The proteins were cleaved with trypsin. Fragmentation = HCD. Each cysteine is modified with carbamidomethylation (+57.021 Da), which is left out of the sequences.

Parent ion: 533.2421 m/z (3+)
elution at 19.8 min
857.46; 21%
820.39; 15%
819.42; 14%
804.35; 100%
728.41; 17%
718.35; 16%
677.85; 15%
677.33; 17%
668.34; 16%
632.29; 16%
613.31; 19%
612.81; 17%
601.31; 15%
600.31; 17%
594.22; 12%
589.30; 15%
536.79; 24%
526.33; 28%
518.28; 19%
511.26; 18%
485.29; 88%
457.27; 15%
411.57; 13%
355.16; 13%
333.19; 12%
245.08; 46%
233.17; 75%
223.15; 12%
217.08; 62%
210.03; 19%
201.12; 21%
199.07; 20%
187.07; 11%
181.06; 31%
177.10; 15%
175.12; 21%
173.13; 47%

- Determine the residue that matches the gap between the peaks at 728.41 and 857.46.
  Measured gap 129.05 versus residue mass 129.04: a match to glutamate (E).

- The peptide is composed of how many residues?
  The peptide has 13 residues.

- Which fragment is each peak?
  175.12 is y1 +R, 485.29 is y4 +PNV, 600.31 is y5 +D, 728.41 is y6 +K, 857.46 is y7 +E, 612.81 is y10^2 +GFY, 677.33 is y11^2 +E, 245.08 is b2 +DE, 217.08 is a2, 613.31 is y10^2 isotope

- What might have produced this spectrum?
  DEEGFYEKDPNVR (near certain, 99%)